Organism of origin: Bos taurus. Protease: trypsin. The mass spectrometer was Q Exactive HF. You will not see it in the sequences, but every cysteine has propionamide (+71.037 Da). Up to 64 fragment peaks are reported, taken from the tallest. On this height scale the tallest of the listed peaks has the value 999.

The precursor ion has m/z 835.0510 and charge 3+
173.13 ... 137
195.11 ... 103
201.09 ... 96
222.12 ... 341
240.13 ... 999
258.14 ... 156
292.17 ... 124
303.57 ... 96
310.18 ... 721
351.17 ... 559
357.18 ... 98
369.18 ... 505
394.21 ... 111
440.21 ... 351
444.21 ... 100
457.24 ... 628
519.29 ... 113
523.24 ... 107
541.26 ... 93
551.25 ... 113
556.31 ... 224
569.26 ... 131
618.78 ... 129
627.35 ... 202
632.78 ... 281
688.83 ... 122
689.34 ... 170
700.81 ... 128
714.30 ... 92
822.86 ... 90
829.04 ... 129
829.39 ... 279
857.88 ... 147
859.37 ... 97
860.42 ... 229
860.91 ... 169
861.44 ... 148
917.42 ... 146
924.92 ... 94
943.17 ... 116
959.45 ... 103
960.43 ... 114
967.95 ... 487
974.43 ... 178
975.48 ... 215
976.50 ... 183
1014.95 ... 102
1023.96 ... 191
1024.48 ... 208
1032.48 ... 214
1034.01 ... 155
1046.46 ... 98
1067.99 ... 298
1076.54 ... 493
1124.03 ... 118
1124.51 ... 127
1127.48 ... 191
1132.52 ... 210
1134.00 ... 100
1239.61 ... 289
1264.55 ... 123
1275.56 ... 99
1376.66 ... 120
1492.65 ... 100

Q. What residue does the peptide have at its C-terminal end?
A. It is lysine (K).

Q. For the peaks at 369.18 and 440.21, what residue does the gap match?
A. The match is alanine (A): gap 71.03, residue mass 71.04.

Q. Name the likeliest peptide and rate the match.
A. (-17.03)-QKEAETDNLDHYTNAYAVFYK
How sure: confident, 99%

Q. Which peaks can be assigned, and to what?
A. 201.09 = EA internal; 222.12 = b2-H2O; 240.13 = b2; 258.14 = KE internal; 292.17 = y2-H2O; 310.18 = y2; 351.17 = b3-H2O; 369.18 = b3; 440.21 = b4; 444.21 = TDNL internal; 457.24 = y3; 541.26 = a5; 551.25 = b5-H2O; 556.31 = y4; 569.26 = b5; 627.35 = y5; 632.78 = b11(2+); 688.83 = y11(2+); 714.30 = b12(2+); 829.04 = prec-H2O(3+); 829.39 = prec-NH3(3+); 861.44 = y7; 917.42 = y15(2+); 967.95 = y16(2+); 974.43 = b17(2+); 1014.95 = b18-H2O(2+); 1023.96 = b18(2+); 1032.48 = y17(2+); 1067.99 = y18(2+); 1076.54 = y9; 1127.48 = b10; 1132.52 = y19(2+); 1239.61 = y10; 1264.55 = b11; 1376.66 = y11

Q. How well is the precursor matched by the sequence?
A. The calculated m/z is 835.0519, so the error is -1.1 ppm.

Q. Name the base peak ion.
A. m/z 240.13 is identified as b2, representing the first 2 residues (QK), charge 1+.